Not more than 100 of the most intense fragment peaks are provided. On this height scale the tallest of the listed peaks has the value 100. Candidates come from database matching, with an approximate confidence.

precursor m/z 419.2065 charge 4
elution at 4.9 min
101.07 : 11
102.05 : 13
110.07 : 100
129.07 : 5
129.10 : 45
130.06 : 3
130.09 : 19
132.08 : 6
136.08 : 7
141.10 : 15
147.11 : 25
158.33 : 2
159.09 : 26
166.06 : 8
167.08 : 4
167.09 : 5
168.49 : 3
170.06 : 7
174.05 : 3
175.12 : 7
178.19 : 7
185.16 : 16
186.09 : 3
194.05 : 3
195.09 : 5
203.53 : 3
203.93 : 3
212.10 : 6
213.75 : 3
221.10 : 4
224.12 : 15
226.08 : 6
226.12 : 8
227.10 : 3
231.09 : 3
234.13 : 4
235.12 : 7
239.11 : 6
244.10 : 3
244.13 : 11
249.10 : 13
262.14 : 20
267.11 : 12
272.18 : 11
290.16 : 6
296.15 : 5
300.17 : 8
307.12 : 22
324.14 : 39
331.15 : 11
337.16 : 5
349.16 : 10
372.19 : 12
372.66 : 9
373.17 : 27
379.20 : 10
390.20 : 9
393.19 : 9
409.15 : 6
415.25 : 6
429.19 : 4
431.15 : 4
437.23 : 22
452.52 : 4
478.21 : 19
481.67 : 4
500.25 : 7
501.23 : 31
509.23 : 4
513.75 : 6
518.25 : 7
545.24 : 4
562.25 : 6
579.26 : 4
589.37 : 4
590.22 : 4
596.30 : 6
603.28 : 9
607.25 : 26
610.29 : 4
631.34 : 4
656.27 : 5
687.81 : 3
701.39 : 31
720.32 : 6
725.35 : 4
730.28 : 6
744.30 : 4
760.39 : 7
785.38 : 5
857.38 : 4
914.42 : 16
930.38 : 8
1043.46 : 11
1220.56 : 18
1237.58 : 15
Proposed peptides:
* LWHPNHEELQQDK 0.99
Modifications: none | Theoretical neutral mass: 1672.7958 Da | Precursor mass error: +0.7 ppm | Share of listed intensity explained: 65% | Order not shown by the fragments: L1-W2, P4-N5
Annotation: 147.11 (y(1)+), 262.14 (y(2)+), 390.20 (y(3)+), 518.25 (y(4)+), 631.34 (y(5)+), 760.39 (y(6)+), 513.75 (y(8)++), 1237.58 (y(10)+), 687.81 (y(11)++), 300.17 (b(2)+), 437.23 (b(3)+), 785.38 (b(6)+), 393.19 (b(6)++), 914.42 (b(7)+), 1043.46 (b(8)+), 129.10 (y(1)-H2O+), 130.09 (y(1)-NH3+), 244.13 (y(2)-H2O+), 372.19 (y(3)-H2O+), 373.17 (y(3)-NH3+), 500.25 (y(4)-H2O+), 501.23 (y(4)-NH3+), 562.25 (y(9)-NH3++), 1220.56 (y(10)-NH3+), 610.29 (y(10)-H2O++), 272.18 (a(2)+), 212.10 (internal PN), 235.12 (internal HP), 239.11 (internal HE-CO), 249.10 (internal HE-H2O), 267.11 (internal HE), 296.15 (internal WH-CO), 324.14 (internal WH), 349.16 (internal HPN), 478.21 (internal PNHE), 509.23 (internal HEEL), 607.25 (internal PNHEE), 101.07 (Q immonium), 102.05 (E immonium), 110.07 (H immonium), 159.09 (W immonium)

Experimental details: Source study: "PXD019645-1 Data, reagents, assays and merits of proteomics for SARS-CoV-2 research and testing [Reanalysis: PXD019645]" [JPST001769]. For digestion, trypsin was used. The measurements were made on Orbitrap Fusion Lumos.